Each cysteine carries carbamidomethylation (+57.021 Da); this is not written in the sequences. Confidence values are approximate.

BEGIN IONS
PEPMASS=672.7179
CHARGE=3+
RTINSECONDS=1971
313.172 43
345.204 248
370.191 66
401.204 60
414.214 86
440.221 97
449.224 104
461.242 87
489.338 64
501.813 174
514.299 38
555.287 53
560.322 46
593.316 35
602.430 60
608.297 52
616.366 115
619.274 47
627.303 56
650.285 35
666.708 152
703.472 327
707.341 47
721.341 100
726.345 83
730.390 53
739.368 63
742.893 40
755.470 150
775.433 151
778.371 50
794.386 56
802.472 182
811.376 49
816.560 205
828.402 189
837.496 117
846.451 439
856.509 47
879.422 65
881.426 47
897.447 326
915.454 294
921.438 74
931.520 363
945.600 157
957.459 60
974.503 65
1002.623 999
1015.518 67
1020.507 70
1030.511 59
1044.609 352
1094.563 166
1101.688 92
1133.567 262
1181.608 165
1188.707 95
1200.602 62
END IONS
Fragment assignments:
ion	m/z
y4+	489.338
y5+ +L	602.430
y6+ +T	703.472
y7+ +I	816.560
y8+ +E	945.600
y9+ +G	1002.623
y9++	501.813
y10+ +V	1101.688
y16++	837.496
b9+	915.454
b7-H2O+	739.368
b7-H2O++	370.191
b9-H2O+	897.447
b9-H2O++	449.224
prec-H2O+++	666.708
int. GEIT	401.204
Rank 1: ENVKNTAASVGEITLKITK (prob. 99%)
Explained intensity: 41%
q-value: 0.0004
Precursor neutral mass: 2015.132 Da

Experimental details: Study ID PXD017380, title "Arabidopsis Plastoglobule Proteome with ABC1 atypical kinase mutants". This sample is of Arabidopsis thaliana origin. Recorded for this sample: strain: Col-0; time: 2.5 weeks growth; medium: soil, 16 hour photoperiod. The enzyme used for digestion was trypsin. MS/MS acquired on Q Exactive.